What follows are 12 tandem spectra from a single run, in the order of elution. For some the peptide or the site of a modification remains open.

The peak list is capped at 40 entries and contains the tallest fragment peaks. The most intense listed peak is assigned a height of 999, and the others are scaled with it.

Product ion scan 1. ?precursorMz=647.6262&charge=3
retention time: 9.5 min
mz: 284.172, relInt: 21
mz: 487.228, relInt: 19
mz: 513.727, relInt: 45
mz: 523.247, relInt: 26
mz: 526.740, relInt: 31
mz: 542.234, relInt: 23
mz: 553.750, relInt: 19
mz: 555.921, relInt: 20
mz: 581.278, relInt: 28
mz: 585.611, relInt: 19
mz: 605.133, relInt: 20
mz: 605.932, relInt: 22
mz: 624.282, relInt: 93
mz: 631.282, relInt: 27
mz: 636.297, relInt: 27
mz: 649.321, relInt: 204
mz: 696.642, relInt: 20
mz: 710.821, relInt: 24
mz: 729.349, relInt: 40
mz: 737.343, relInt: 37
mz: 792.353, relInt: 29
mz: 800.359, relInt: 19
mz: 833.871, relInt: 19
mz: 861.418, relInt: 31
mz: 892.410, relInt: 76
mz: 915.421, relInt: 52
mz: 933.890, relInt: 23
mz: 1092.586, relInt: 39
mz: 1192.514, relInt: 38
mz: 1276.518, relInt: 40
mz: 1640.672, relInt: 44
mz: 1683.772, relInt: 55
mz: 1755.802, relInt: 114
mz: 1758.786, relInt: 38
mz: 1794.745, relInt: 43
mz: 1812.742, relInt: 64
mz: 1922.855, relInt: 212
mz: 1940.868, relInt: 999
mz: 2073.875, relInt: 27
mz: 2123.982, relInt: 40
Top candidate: ADAHGAHGTAHGESAEASHK, probability 0.90
Intensity explained: 13% | Bonds covered: 7 of 19 | Order not fixed by the main ion series: A1-A3, H4-A10, S14-S18
Fragment assignments: y2 284.172, y7 729.349, y9 915.421, y10^2+ 526.740, y17 1683.772, b11^2+ 513.727, b12^2+ 542.234, b19 1794.745, y11-17^2+ 553.750, y17-17^2+ 833.871

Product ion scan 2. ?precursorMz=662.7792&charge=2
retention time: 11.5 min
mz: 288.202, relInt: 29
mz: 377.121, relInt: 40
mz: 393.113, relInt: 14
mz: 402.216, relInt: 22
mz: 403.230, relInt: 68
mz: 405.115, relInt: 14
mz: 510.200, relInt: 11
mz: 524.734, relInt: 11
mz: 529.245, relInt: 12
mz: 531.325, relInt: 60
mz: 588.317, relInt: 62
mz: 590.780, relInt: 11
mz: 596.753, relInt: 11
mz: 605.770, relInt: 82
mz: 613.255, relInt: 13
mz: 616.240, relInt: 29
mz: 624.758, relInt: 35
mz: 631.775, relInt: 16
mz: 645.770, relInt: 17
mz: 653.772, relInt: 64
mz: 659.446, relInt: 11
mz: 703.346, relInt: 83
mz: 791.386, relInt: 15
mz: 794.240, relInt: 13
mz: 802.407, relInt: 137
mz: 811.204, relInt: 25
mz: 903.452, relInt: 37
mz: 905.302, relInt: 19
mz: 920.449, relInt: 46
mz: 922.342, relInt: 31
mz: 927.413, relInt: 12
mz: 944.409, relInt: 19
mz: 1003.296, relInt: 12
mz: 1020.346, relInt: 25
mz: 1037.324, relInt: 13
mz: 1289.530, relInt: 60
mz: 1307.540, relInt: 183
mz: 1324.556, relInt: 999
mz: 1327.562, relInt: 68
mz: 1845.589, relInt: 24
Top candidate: NHEEEMKDLR with an aluminium ion in place of three protons (+23.958 Da); the site is not settled, probability 0.90
Fragment assignments: y2 288.202, y3 403.230, y4 531.325, y7 944.409, y9^2+ 605.770, b4 510.200, b6 794.240, b7 922.342, y9-18^2+ 596.753, b7-17 905.302, b8-17 1020.346, parent-18^2+ 653.772, parent 1324.556

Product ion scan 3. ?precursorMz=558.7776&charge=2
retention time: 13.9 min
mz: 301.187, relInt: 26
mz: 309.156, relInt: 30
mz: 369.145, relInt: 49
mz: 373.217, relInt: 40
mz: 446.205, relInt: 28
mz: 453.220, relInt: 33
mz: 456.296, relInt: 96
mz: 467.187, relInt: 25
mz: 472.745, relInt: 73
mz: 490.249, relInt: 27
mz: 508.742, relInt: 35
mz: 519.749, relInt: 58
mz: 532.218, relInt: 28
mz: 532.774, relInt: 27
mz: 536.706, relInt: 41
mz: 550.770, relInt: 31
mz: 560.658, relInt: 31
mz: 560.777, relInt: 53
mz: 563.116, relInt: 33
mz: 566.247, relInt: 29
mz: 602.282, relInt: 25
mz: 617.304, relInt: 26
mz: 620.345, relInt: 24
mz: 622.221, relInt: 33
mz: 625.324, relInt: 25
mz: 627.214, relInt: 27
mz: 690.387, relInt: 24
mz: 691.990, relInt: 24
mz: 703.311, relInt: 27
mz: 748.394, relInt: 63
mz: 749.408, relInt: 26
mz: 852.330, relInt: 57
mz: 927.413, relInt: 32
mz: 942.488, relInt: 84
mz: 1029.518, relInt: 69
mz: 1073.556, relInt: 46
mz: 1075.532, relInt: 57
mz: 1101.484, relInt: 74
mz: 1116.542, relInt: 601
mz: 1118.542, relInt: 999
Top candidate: SSH[Carbamidomethyl]YEAPIR, probability 0.40
Fragment assignments: y4 456.296, y6 748.394, y7 942.488, y8 1029.518, b4 532.218

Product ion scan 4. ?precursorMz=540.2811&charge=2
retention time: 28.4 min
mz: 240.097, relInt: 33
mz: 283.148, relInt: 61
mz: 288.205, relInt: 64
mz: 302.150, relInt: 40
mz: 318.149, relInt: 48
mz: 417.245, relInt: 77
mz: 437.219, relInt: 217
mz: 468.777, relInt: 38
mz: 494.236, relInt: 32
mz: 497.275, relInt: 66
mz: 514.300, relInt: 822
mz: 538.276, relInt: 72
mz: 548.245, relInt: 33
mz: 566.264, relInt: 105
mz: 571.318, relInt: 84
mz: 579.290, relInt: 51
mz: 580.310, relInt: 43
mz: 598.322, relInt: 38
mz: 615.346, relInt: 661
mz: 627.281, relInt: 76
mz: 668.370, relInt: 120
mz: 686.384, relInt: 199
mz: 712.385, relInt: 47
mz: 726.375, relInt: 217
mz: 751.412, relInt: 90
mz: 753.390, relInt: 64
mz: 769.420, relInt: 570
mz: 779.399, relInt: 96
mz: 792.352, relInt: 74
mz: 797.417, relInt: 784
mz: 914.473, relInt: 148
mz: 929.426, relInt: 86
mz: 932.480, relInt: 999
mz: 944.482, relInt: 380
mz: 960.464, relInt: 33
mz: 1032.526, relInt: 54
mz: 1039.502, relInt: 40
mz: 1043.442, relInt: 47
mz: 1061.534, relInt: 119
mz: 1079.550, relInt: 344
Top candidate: FYT[Dehydrated]ATPEIR, probability 0.90
Intensity explained: 62% | Bonds covered: 7 of 8 | Order not fixed by the main ion series: I8-R9
Fragment assignments: y2 288.205, y3 417.245, y4 514.300, y5 615.346, y6 686.384, y7 769.420, y8 932.480, b5 566.264, b7 792.352, y4-17 497.275, y5-17 598.322, y6-18 668.370, y7-18 751.412, y8-18 914.473, b5-18 548.245, a2 283.148, parent 1079.550

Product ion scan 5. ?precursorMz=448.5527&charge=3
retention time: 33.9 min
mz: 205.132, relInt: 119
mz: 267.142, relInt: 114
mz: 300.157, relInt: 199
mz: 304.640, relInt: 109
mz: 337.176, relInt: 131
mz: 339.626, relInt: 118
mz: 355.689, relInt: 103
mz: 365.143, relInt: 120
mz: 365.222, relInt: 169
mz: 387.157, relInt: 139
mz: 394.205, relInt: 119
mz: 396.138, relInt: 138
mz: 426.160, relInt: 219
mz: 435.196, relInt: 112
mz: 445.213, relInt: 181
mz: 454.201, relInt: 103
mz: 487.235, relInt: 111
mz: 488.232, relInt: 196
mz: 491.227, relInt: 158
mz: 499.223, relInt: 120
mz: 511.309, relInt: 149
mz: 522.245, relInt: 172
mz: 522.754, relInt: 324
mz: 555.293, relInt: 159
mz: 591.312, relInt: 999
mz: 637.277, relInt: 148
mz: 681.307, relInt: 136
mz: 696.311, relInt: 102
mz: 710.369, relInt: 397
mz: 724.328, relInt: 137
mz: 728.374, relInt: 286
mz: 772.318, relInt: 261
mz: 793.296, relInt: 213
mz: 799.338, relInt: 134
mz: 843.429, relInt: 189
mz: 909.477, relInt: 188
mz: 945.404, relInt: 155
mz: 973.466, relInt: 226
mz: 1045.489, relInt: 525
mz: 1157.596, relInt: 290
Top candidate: ADLAMNHPEAFK, probability 0.99
Intensity explained: 41% | Bonds covered: 6 of 11 | Order not fixed by the main ion series: A1-D2, M5-N6, P8-E9, A10-K12
Fragment assignments: y3 365.222, y5 591.312, y6 728.374, y8 973.466, y8^2+ 487.235, y9^2+ 522.754, y10 1157.596, b3 300.157, y6-18 710.369, y6-18^2+ 355.689, internal PEAF 445.213

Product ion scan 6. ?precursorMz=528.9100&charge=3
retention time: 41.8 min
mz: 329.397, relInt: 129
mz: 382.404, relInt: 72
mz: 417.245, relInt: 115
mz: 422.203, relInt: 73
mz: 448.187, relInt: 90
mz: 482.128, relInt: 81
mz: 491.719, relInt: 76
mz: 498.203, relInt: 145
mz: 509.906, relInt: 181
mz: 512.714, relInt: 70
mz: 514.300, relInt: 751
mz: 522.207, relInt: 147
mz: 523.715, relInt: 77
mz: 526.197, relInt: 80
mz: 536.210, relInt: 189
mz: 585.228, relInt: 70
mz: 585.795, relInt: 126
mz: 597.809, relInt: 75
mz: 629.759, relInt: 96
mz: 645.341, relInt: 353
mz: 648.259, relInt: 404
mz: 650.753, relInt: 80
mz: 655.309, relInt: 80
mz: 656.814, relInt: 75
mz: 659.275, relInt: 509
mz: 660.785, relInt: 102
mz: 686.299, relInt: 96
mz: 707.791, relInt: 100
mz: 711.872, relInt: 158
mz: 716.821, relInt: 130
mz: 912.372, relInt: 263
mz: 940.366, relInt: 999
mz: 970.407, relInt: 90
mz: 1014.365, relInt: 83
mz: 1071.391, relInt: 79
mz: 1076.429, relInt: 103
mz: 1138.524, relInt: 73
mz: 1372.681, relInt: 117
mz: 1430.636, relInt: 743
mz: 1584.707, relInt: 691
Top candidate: GPIGGDLYEMPLER plus a potassium ion in place of a proton (+37.956 Da), site not determined, probability 0.40
Fragment assignments: y3 417.245, y4 514.300, y5 645.341, y11^2+ 659.275, y12 1430.636, b9 940.366, parent 1584.707

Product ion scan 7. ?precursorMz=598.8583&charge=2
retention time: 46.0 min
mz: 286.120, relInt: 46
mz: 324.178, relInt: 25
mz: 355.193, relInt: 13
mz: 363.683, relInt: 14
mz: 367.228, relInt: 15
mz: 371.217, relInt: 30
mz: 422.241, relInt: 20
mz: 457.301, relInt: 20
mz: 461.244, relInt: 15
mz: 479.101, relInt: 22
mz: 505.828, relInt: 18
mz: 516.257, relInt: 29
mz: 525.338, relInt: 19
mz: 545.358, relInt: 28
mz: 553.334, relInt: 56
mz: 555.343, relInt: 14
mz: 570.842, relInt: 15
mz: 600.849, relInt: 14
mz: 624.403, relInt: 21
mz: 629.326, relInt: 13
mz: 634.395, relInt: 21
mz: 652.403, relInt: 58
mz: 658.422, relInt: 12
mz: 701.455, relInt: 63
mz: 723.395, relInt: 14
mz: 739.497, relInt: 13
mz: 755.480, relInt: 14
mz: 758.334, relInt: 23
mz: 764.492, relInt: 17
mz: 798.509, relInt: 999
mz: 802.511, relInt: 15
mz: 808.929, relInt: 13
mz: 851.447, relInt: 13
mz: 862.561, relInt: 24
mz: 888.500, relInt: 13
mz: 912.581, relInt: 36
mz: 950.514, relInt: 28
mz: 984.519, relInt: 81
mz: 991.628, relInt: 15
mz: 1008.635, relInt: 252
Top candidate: GMPLPGVSVLVK, probability 0.75
Fragment assignments: y5 545.358, y7 701.455, y8 798.509, y10 1008.635, b3 286.120, y10-17 991.628, internal PGVSVL 553.334

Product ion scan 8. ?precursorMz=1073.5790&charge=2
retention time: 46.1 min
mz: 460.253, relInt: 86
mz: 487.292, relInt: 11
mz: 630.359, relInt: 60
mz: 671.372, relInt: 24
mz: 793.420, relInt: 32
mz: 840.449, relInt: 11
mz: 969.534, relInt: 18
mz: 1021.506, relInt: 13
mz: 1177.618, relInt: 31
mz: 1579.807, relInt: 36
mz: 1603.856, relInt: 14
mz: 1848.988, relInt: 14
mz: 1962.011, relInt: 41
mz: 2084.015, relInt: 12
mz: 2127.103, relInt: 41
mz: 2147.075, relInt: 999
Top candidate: IALSTGQGLQGVDIYGLPSTR, probability 0.90
Intensity explained: 21% | Bonds covered: 7 of 20 | Order not fixed by the main ion series: I1-A2, L3-G6, G8-Q10, G11-I14, G16-L17, P18-R21
Fragment assignments: y4 460.253, y6 630.359, y7 793.420, y11 1177.618, y15 1603.856, y19 1962.011, b7 671.372, b10 969.534

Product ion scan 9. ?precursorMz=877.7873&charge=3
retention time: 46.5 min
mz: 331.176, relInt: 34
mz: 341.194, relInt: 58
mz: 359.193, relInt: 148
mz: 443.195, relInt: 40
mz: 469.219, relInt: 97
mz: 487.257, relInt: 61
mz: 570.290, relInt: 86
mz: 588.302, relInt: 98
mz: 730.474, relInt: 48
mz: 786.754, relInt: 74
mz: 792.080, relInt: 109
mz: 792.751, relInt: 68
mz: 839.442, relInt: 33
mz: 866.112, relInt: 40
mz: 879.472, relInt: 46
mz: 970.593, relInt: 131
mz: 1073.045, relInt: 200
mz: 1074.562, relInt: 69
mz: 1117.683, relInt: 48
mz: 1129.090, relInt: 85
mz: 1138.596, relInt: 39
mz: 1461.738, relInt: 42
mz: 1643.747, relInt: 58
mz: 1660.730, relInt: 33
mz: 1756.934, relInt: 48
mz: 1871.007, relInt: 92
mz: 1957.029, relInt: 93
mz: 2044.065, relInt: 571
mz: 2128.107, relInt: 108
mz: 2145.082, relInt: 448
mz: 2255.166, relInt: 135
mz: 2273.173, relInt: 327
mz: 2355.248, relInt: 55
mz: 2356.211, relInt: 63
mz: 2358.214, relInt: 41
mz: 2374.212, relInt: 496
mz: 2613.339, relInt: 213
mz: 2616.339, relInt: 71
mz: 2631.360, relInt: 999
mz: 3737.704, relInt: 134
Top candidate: SGITQTSSINSHDWFGALINLNKK, probability 0.90
Intensity explained: 75% | Bonds covered: 8 of 23 | Order not fixed by the main ion series: S1-I3, S8-I9, N10-W14, G16-K24
Fragment assignments: y9 970.593, y10 1117.683, y15 1756.934, y17 1957.029, y18 2044.065, y19 2145.082, y19^2+ 1073.045, y20 2273.173, y21 2374.212, y21^3+ 792.080, b4 359.193, b5 487.257, b6 588.302, y19-17 2128.107, y20-18 2255.166, y21-18 2356.211, b6-18 570.290, b15-18 1643.747, parent 2631.360

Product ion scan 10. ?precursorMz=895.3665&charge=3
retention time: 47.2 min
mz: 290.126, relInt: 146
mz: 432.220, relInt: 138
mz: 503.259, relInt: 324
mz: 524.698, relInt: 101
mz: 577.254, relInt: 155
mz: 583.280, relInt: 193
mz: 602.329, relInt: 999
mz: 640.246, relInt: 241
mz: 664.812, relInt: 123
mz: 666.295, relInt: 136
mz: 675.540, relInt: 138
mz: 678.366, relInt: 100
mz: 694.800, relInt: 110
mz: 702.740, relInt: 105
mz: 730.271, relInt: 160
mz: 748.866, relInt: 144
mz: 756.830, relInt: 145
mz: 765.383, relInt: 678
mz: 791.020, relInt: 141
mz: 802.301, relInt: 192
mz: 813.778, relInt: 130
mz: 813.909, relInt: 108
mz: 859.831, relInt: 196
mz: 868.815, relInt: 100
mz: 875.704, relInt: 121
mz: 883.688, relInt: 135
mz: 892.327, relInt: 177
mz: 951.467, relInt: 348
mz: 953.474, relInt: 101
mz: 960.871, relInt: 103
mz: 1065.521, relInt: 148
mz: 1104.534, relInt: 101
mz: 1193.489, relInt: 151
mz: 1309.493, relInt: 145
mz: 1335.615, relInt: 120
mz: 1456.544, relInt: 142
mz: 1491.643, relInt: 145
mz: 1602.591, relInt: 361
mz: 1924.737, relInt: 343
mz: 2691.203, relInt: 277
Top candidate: C[Pyro-carbamidomethyl]RAENDYATEDFM[Oxidation]MWYVAEQR, probability 0.30; C[Pyro-carbamidomethyl]RAENDYATEDFMM[Oxidation]WYVAEQR, probability 0.05
Too few site-determining ions to place the modification firmly.
Fragment assignments for the leading candidate: y3 432.220, y4 503.259, y5 602.329, y6 765.383, y7 951.467, y11 1491.643, b7 892.327, b13 1602.591

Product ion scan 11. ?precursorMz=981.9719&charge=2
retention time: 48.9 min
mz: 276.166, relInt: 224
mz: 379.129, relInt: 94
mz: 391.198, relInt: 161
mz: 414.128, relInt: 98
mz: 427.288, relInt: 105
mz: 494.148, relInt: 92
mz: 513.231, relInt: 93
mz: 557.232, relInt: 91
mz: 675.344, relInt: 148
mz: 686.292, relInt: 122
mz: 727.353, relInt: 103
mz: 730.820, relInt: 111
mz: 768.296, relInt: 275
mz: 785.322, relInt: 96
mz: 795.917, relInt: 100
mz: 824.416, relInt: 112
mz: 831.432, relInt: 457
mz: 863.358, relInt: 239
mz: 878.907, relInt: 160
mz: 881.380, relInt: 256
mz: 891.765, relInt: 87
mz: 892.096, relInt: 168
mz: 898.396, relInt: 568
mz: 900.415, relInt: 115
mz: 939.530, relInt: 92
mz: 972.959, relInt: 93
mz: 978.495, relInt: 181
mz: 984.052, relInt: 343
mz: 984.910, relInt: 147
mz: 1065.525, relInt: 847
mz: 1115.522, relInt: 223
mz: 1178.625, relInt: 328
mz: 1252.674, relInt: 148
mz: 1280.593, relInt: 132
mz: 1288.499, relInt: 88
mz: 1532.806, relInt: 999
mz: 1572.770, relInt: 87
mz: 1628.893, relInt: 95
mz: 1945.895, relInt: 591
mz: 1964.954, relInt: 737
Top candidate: DSNNPWAISFGVNAVDTR, probability 0.90
Intensity explained: 52% | Bonds covered: 8 of 17 | Order not fixed by the main ion series: D1-N4, P5-A7, G11-V12, N13-V15, T17-R18
Fragment assignments: y2 276.166, y3 391.198, y6 675.344, y8 831.432, y9 978.495, y10 1065.525, y11 1178.625, y14 1532.806, b7 785.322, b8 898.396, b15 1572.770, b4-17 414.128, b7-17 768.296, b8-17 881.380, parent-18^2+ 972.959

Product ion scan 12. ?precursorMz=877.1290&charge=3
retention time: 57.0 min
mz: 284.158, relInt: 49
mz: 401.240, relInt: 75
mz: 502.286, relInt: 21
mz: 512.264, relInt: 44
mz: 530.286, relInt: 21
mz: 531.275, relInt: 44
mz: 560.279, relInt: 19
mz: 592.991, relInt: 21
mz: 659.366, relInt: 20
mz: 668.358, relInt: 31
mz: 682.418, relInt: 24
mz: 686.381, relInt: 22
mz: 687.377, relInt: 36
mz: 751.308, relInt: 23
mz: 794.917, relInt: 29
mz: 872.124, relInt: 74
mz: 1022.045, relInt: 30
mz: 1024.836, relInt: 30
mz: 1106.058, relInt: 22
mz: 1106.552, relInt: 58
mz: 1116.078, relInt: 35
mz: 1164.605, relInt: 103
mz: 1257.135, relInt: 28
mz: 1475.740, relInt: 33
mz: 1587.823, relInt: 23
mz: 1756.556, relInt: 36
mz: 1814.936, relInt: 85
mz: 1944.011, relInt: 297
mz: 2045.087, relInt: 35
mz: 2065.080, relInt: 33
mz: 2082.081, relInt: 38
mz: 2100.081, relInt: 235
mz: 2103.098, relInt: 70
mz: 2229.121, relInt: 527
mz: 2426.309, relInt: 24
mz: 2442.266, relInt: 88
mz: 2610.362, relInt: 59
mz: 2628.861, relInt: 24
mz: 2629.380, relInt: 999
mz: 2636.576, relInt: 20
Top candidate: TSLVEGVENILNLQAK[Carbamidomethyl]LESDASNK, probability 0.30
Fragment assignments: y10^2+ 560.279, y14 1587.823, y16 1814.936, y17 1944.011, y18^2+ 1022.045, y19 2100.081, y20 2229.121, y21^2+ 1164.605, b4 401.240, b5 530.286, b7 686.381, b20^2+ 1106.058, y19-18 2082.081, y20-17^2+ 1106.552, b3-18 284.158, b5-18 512.264, b7-18 668.358, a5 502.286

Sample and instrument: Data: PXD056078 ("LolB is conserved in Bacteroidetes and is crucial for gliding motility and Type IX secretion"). Species of origin: Flavobacterium johnsoniae. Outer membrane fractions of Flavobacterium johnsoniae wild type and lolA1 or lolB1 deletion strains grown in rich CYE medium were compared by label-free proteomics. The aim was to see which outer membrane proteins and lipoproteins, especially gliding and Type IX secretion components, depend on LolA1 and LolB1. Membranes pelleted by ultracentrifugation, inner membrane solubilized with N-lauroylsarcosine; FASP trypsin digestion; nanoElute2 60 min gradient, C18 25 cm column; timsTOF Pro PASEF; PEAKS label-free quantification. The protease here was trypsin. Data were collected on timsTOF Pro.